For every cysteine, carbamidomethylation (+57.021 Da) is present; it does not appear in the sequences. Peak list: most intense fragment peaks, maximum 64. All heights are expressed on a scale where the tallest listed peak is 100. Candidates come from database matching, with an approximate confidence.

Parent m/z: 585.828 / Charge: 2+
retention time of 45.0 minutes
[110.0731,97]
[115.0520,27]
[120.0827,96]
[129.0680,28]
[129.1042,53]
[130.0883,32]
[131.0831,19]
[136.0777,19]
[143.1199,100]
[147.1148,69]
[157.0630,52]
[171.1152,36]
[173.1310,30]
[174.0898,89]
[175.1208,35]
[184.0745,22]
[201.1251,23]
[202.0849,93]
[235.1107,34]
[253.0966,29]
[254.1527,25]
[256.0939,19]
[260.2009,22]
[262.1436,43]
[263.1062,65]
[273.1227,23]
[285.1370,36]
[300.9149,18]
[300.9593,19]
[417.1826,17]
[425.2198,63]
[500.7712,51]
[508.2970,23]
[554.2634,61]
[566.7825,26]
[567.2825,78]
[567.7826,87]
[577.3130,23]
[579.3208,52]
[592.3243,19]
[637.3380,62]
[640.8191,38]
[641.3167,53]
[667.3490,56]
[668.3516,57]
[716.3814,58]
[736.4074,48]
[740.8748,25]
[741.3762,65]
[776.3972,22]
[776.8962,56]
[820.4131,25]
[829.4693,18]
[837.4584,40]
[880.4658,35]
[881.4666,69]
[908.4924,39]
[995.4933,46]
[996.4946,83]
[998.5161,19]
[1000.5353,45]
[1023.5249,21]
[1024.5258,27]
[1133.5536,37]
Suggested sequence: GLGNLHGFLDK
Assignment confidence: 99%
Molecular formula: C53H83N15O15
Bond coverage: 6 of 10
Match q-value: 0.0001
Precursor neutral mass: 1169.641 Da
Fragment assignments:
[110.0731,97] [immonium H]
[115.0520,27] [unknown]
[120.0827,96] [immonium F]
[129.0680,28] [unknown]
[129.1042,53] [y1-18]
[130.0883,32] [y1-17]
[131.0831,19] [unknown]
[136.0777,19] [unknown]
[143.1199,100] [a2]
[147.1148,69] [y1]
[157.0630,52] [unknown]
[171.1152,36] [b2]
[173.1310,30] [unknown]
[174.0898,89] [unknown]
[175.1208,35] [unknown]
[184.0745,22] [unknown]
[201.1251,23] [unknown]
[202.0849,93] [unknown]
[235.1107,34] [unknown]
[253.0966,29] [unknown]
[254.1527,25] [unknown]
[256.0939,19] [unknown]
[260.2009,22] [unknown]
[262.1436,43] [y2]
[263.1062,65] [unknown]
[273.1227,23] [unknown]
[285.1370,36] [unknown]
[300.9149,18] [unknown]
[300.9593,19] [unknown]
[417.1826,17] [unknown]
[425.2198,63] [unknown]
[500.7712,51] [y9^2]
[508.2970,23] [unknown]
[554.2634,61] [unknown]
[566.7825,26] [unknown]
[567.2825,78] [unknown]
[567.7826,87] [unknown]
[577.3130,23] [parent-17^2]
[579.3208,52] [y5]
[592.3243,19] [b6]
[637.3380,62] [unknown]
[640.8191,38] [unknown]
[641.3167,53] [unknown]
[667.3490,56] [unknown]
[668.3516,57] [unknown]
[716.3814,58] [y6]
[736.4074,48] [unknown]
[740.8748,25] [unknown]
[741.3762,65] [unknown]
[776.3972,22] [unknown]
[776.8962,56] [unknown]
[820.4131,25] [unknown]
[829.4693,18] [y7]
[837.4584,40] [unknown]
[880.4658,35] [unknown]
[881.4666,69] [unknown]
[908.4924,39] [unknown]
[995.4933,46] [unknown]
[996.4946,83] [unknown]
[998.5161,19] [unknown]
[1000.5353,45] [y9]
[1023.5249,21] [unknown]
[1024.5258,27] [b10]
[1133.5536,37] [unknown]
Likely also present: FDATVEVAYR [z=2] - 175.1208 y1, 263.1062 b2, 508.2970 y4, 637.3380 y5, 736.4074 y6, 837.4584 y7, 908.4924 y8, 1023.5249 y9

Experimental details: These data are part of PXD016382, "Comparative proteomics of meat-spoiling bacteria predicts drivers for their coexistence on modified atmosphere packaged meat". Sample conditions: material: bacterial cells; medium: meat simulation medium; time: exponential growth phase. enzyme=trypsin. Note that the data were acquired on Q Exactive HF-X with HCD fragmentation.